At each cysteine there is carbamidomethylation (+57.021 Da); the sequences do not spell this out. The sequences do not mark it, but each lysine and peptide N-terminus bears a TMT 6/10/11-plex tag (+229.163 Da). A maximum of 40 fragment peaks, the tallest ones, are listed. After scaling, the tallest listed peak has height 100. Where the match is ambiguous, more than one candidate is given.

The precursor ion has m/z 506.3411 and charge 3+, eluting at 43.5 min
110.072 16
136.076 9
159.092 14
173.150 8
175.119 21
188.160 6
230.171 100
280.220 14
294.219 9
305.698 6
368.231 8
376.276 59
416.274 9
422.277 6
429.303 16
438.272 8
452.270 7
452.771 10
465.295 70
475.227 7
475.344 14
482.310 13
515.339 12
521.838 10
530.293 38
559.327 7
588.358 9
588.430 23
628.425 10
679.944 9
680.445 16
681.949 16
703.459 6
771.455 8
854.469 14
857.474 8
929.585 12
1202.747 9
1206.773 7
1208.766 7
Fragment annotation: y1 at 376.276 | y2 at 475.344 | y3 at 588.430 | y4 at 703.459 | b1++ at 294.219 | b4 at 929.585 | b4++ at 465.295 | b5++ at 521.838 | intact tag at 230.171
Suggested sequence: KLNDLVK, probability 99%
Calculated mass: 1515.9957 Da; Matched intensity: 46%; Cleavages seen: 5 of 6; Protein's organism: Mus musculus; Stretches of unproven order: L2-N3

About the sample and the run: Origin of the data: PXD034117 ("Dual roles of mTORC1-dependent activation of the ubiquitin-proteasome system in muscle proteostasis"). The sample analysed here came from Mus musculus. Recorded for this sample: material: skeletal muscle. Cleaved with trypsin. Note that the instrument was Q Exactive HF.